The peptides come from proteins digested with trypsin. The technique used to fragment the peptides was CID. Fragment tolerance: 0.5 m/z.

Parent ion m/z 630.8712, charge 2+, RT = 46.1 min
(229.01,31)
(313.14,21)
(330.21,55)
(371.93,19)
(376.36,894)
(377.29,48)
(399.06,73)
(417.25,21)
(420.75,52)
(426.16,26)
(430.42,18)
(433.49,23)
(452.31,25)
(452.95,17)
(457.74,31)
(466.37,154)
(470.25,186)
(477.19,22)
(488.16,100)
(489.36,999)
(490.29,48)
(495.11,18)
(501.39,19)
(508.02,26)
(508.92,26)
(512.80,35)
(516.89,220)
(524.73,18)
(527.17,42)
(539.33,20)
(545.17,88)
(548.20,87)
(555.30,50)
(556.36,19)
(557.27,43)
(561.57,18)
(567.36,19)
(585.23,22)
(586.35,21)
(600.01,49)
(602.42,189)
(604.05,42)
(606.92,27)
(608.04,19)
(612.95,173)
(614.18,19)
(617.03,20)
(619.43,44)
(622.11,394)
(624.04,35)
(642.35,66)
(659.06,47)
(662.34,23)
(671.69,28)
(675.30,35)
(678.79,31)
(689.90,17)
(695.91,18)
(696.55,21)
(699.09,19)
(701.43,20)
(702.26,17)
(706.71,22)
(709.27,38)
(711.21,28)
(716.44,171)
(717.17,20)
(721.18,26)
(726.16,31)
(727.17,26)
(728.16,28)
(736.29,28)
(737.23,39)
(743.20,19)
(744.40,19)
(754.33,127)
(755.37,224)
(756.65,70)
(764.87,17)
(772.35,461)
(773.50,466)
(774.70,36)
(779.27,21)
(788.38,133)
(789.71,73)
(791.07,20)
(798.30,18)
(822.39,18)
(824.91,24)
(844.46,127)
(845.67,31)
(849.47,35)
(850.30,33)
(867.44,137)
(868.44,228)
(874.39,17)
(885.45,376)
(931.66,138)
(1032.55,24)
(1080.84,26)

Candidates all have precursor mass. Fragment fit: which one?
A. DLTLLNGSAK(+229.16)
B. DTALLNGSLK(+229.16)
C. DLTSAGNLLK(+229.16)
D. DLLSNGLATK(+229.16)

Answer: C (DLTSAGNLLK(+229.16)). The b and y ions that match come to 10 for A, 5 for B, 18 for C and 9 for D.

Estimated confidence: 99%
Marked peaks: 376.36 [y1]; 489.36 [y2]; 602.42 [y3]; 716.44 [y4]; 773.50 [y5]; 844.46 [y6]; 931.66 [y7]; 466.37 [y7++]; 1032.55 [y8]; 516.89 [y8++]; 229.01 [b2]; 330.21 [b3]; 417.25 [b4]; 488.16 [b5]; 545.17 [b6]; 772.35 [b8]; 885.45 [b9]; 470.25 [b5-H2O]; 527.17 [b6-H2O]; 642.35 [b7-NH3]; 754.33 [b8-H2O]; 755.37 [b8-NH3]; 867.44 [b9-H2O]; 868.44 [b9-NH3]; 622.11 [p-H2O++]; 377.29 [y1 iso1]; 490.29 [y2 iso1]; 774.70 [y5 iso1]